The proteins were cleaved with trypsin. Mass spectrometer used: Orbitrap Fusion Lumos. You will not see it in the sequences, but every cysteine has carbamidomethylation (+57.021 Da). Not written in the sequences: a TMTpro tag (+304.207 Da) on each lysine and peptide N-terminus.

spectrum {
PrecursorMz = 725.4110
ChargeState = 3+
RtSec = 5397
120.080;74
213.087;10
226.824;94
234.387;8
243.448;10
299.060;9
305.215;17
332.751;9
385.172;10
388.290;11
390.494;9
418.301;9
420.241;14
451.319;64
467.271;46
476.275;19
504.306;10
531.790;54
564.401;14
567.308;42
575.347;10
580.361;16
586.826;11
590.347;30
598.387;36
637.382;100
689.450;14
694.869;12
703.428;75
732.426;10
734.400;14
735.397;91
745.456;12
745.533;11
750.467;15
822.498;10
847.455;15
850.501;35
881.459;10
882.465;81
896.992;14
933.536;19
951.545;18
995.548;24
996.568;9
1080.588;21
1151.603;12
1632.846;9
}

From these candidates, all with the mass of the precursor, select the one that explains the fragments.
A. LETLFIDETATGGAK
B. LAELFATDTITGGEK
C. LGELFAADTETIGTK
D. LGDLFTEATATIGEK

Select D (LGDLFTEATATIGEK). Per candidate, the matched b and y ions number 2 for A, 4 for B, 2 for C and 10 for D.

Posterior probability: 0.99
Identified fragments: 120.08: immonium F; 305.22: cleaved tag; 418.30: b1; 451.32: y1; 580.36: y2; 590.35: b3; 637.38: y3; 703.43: b4; 750.47: y4; 822.50: a5; 850.50: b5; 933.54: b6-H2O; 951.55: b6; 1080.59: b7
Looks chimeric with: DFPAFIIVDDKGNDFFK (4+, m/z 725.91): 567.31: b2; 598.39: y2; 735.40: b4; 745.46: y3; 882.47: b5; 995.55: b6